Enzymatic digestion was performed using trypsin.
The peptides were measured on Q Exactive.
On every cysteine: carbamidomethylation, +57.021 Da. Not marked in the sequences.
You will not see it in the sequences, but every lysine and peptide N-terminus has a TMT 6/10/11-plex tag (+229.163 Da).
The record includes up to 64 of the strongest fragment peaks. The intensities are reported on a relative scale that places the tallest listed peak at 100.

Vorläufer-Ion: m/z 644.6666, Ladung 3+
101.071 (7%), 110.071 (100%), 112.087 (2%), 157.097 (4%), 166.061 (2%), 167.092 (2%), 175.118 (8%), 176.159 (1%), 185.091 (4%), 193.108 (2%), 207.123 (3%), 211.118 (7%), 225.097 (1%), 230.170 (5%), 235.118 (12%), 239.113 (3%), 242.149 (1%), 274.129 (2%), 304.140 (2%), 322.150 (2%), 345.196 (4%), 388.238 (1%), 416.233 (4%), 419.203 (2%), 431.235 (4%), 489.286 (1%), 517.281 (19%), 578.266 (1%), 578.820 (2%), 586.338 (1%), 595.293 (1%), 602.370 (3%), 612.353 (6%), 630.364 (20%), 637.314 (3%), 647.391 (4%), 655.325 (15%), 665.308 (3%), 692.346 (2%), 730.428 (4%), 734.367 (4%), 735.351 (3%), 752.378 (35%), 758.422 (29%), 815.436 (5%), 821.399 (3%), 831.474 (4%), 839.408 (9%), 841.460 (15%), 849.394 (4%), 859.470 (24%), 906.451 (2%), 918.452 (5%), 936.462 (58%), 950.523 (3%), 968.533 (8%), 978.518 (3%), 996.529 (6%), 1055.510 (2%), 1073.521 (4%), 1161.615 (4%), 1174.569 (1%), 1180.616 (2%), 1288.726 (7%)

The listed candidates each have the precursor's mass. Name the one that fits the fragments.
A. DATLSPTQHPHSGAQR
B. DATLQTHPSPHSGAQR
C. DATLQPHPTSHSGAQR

Answer: B
Matched b and y ions stand at 9 for A, 16 for B and 9 for C.

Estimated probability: 99%
Fragment assignments: 175.118 [y1], 431.235 [y4], 655.325 [y6], 752.378 [y7], 839.408 [y8], 936.462 [y9], 1073.521 [y10], 1174.569 [y11], 345.196 [b1], 416.233 [b2], 517.281 [b3], 630.364 [b4], 758.422 [b5], 859.470 [b6], 996.529 [b7], 1180.616 [b9], 637.314 [y6-H2O], 734.367 [y7-H2O], 735.351 [y7-NH3], 821.399 [y8-H2O], 918.452 [y9-H2O], 1055.510 [y10-H2O], 612.353 [b4-H2O], 841.460 [b6-H2O], 978.518 [b7-H2O], 388.238 [a2], 489.286 [a3], 602.370 [a4], 730.428 [a5], 831.474 [a6], 968.533 [a7], 157.097 [int PS-CO], 185.091 [int PS], 207.123 [int HP-CO], 211.118 [int TH-CO], 225.097 [int HS], 235.118 [int HP], 239.113 [int TH], 242.149 [int LQ], 304.140 [int HPS-H2O], 322.150 [int HPS], 419.203 [int HPSP], 578.266 [int PHSGAQ], 101.071 [immonium Q], 110.071 [immonium H], 112.087 [immonium R-NH3], 230.170 [whole tag]